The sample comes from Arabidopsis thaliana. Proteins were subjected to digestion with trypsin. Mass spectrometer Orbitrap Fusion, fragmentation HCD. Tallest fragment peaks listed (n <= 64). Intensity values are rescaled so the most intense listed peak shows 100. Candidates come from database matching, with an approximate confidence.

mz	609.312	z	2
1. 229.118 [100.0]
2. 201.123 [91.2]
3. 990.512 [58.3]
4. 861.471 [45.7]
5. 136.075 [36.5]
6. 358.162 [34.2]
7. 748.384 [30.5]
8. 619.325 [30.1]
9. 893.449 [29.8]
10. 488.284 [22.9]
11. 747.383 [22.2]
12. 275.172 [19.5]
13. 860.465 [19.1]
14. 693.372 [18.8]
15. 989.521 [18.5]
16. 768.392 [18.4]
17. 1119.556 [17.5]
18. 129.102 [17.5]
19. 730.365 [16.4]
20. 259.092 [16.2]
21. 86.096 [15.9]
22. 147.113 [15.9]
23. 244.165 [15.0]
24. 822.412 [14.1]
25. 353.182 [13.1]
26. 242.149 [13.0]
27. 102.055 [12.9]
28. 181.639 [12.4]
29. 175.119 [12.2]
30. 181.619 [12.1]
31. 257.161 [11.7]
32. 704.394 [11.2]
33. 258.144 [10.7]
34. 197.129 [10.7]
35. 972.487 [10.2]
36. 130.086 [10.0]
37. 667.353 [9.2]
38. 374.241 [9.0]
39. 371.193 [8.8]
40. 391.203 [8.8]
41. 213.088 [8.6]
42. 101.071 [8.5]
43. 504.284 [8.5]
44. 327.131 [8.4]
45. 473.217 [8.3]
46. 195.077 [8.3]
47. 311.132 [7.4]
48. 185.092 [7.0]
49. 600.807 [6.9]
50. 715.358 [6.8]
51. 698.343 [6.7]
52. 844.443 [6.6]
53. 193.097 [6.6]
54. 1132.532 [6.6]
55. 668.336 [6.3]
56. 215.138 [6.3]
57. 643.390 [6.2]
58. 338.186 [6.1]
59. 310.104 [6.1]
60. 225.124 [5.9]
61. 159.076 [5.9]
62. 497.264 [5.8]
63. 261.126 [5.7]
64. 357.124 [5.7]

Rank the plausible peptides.
  VEELQMNVQK, confident

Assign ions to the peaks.
147.11 y1, 275.17 y2, 374.24 y3, 488.28 y4, 619.33 y5, 747.38 y6, 860.47 y7, 229.12 b2, 358.16 b3, 129.10 y1-H2O, 130.09 y1-NH3, 257.16 y2-H2O, 258.14 y2-NH3, 972.49 y8-NH3, 201.12 a2, 600.81 p-NH3++, 242.15 int LQ, 259.09 int EE, 353.18 int ELQ-H2O, 371.19 int ELQ, 473.22 int QMNV, 86.10 imm(L/I), 101.07 imm(Q), 102.06 imm(E)